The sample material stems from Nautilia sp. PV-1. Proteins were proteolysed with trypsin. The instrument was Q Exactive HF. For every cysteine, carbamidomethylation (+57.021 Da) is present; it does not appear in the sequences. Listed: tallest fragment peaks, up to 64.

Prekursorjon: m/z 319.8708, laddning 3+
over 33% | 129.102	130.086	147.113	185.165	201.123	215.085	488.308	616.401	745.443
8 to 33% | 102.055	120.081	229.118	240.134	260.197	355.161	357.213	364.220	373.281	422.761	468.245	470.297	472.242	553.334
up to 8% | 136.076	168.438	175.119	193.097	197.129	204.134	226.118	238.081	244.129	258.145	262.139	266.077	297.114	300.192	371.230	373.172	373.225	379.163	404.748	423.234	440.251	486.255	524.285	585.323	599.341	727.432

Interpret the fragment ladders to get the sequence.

From precursor m/z 319.8708 and charge 3+, the neutral mass comes to 956.591 Da.

The y series is read from the C-terminus and starts from water plus a proton (19.018):
y1 147.113: +128.095 = K
y2 260.197: +113.084 = L/I
y3 373.281: +113.084 = L/I
y4 488.308: +115.027 = D
y5 616.401: +128.093 = K
y6 745.443: +129.042 = E
Final y -> MH+: 212.15 = tentatively L/I + V, order unknown

b ladder, starting at 1.007 for a proton, read from the N-terminus:
b ion 470.297: +469.290 = a gap of unknown composition
b ion 585.323: +115.026 = D
Remaining mass between the last b ion and MH+ - H2O: 354.26 = a gap of unknown composition

Together the steps give <gap 212.15>EKDLLK, with each open stretch written as its mass. L stands for leucine or isoleucine, which have the same mass.

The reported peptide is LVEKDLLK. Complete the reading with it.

Gap 212.15 -> LV (212.152)
Peptide mass: 956.591 Da (calculated).

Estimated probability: 0.99
Explained peaks: y1 = 147.113, y2 = 260.197, y3 = 373.281, y4 = 488.308, y5 = 616.401, y6 = 745.443, y6++ = 373.225, y7++ = 422.761, b4 = 470.297, b5 = 585.323, y1-H2O = 129.102, y1-NH3 = 130.086, y5-NH3++ = 300.192, y6-H2O = 727.432, y6-H2O++ = 364.220, a2 = 185.165, VE-CO internal = 201.123, VE internal = 229.118, EK-H2O internal = 240.134, KD internal = 244.129, EK internal = 258.145, EKD-H2O internal = 355.161, VEK internal = 357.213, EKD internal = 373.172, VEKD internal = 472.242, EKDL internal = 486.255, Imm-E = 102.055